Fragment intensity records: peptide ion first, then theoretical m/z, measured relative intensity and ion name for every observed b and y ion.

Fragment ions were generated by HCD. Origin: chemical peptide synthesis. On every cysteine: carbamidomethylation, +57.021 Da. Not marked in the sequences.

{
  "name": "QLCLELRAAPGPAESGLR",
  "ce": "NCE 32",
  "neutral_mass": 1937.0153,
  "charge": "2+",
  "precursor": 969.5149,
  "x": [175.119,242.150,345.224,402.181,432.257,515.265,561.299,591.323,644.307,647.865,712.386,729.389,768.928,786.410,882.459,883.463,905.486,913.492,954.500,984.530,1025.537,1055.567,1209.641,1377.731,1506.773,1593.805,1650.827,1763.911],
  "height": [60,10,11,18,66,6,6,8,9,90,7,14,16,5,6,100,19,19,47,11,54,38,11,11,43,6,5,19],
  "label": ["y1","b2","y3","b3","y4","b4","y5","y12(2+)","b5","y13(2+)","y14(2+)","y7","y15(2+)","y8","b17(2+)","y9","y17(2+)","b7","y10","b8","y11","b9","b11","b13","b14","b15","b16","b17"]
}

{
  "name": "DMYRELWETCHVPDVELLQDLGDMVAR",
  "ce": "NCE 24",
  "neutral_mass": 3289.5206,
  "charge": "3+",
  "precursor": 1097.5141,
  "x": [175.119,246.156,345.224,476.265,591.292,648.313,761.316,808.366,810.850,835.925,876.424,885.459,916.890,953.988,966.424,994.445,1004.483,1030.946,1084.527,1087.488,1117.567,1123.488,1144.030,1208.059,1224.535,1230.651,1265.573,1322.115,1359.694,1384.566,1408.139,1458.762,1620.693,1670.842],
  "height": [5,4,3,10,3,7,54,3,100,14,9,2,10,3,7,5,15,8,6,13,10,4,6,3,3,7,8,3,5,8,2,5,7,52],
  "label": ["y1","y2","y3","y4","y5","y6","b11(2+)","b6","b12(2+)","y15(2+)","y8","y16(2+)","b14(2+)","y17(2+)","b15(2+)","b7","y9","b16(2+)","y19(2+)","b17(2+)","y10","b8","b18(2+)","b19(2+)","b9","y11","b20(2+)","b21(2+)","y12","b10","b23(2+)","y13","b12","y15"]
}

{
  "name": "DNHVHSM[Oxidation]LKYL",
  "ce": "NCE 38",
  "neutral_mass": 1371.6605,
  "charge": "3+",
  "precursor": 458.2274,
  "x": [132.102,230.077,295.165,302.135,345.651,367.136,419.169,423.260,466.204,536.344,603.263,621.290,683.380,690.295,837.331,950.415],
  "height": [100,10,35,24,27,93,18,15,35,6,18,4,2,10,7,4],
  "label": ["y1","b2","y2","b5(2+)","b6(2+)","b3","b7(2+)","y3","b4","y4","b5","b10(2+)","y5","b6","b7","b8"]
}

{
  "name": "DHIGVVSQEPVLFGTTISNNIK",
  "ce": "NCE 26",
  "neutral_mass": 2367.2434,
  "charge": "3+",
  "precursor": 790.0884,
  "x": [147.113,253.093,366.177,374.240,423.199,483.238,488.283,522.267,531.764,547.796,575.315,581.299,604.338,621.336,637.841,688.399,702.398,708.367,711.375,739.886,790.409,836.426,890.494,947.516,965.469,1062.521,1094.584,1161.590,1207.668,1274.674,1403.789,1421.742],
  "height": [6,6,2,2,2,9,6,10,13,6,25,10,2,14,12,15,12,2,7,3,100,5,13,48,32,2,31,27,14,17,2,2],
  "label": ["y1","b2","b3","y3","b4","b9(2+)","y4","b5","b10(2+)","y10(2+)","y5","b11(2+)","y11(2+)","b6","b12(2+)","y6","y13(2+)","b7","b13(2+)","b14(2+)","b15(2+)","b8","y8","y9","b9","b10","y10","b11","y11","b12","y13","b13"]
}

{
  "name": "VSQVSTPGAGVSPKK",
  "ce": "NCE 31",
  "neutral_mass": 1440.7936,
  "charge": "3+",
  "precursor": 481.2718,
  "x": [147.113,187.108,230.150,275.208,308.195,315.166,343.713,372.261,414.235,420.751,459.293,471.274,501.267,514.790,558.361,564.325,602.314,615.382,628.354,671.870,686.420,743.441,756.389,840.494,884.447,941.541,1028.573,1127.642],
  "height": [6,16,1,3,5,21,4,15,5,100,24,13,1,10,4,15,3,27,4,14,11,27,2,67,1,7,22,7],
  "label": ["y1","b2","y4(2+)","y2","y6(2+)","b3","y7(2+)","y3","b4","y9(2+)","y4","y10(2+)","b5","y11(2+)","y5","y12(2+)","b6","y6","y13(2+)","y14(2+)","y7","y8","b8","y9","b10","y10","y11","y12"]
}

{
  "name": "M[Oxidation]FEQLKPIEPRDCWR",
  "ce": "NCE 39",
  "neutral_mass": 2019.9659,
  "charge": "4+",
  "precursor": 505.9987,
  "x": [175.119,295.111,361.198,410.201,424.154,445.208,509.730,521.229,566.272,576.295,614.798,636.256,678.846,735.388,799.417,889.410],
  "height": [22,4,3,5,4,82,8,14,18,1,100,4,9,6,3,1],
  "label": ["y1","b2","y2","y9(3+)","b3","y6(2+)","y7(2+)","y3","y8(2+)","y13(3+)","y9(2+)","y4","y10(2+)","y11(2+)","y12(2+)","y6"]
}

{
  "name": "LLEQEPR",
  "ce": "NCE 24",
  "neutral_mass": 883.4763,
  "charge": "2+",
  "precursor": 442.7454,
  "x": [175.119,227.175,272.172,329.661,356.218,386.203,401.214,529.273,658.315,771.400],
  "height": [5,33,21,4,5,14,10,28,100,25],
  "label": ["y1","b2","y2","y5(2+)","b3","y6(2+)","y3","y4","y5","y6"]
}

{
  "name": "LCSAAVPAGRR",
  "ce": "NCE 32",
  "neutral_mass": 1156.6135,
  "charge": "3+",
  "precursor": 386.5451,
  "x": [175.119,194.624,274.122,278.669,328.204,331.220,361.154,363.722,388.242,399.241,432.191,442.757,459.279,503.228,522.772,556.331,655.400,726.437,797.474,884.506],
  "height": [48,1,13,95,19,1,1,19,4,31,1,100,6,1,69,77,5,4,2,1],
  "label": ["y1","y3(2+)","b2","y5(2+)","y6(2+)","y2","b3","y7(2+)","y3","y8(2+)","b4","y9(2+)","y4","b5","y10(2+)","y5","y6","y7","y8","y9"]
}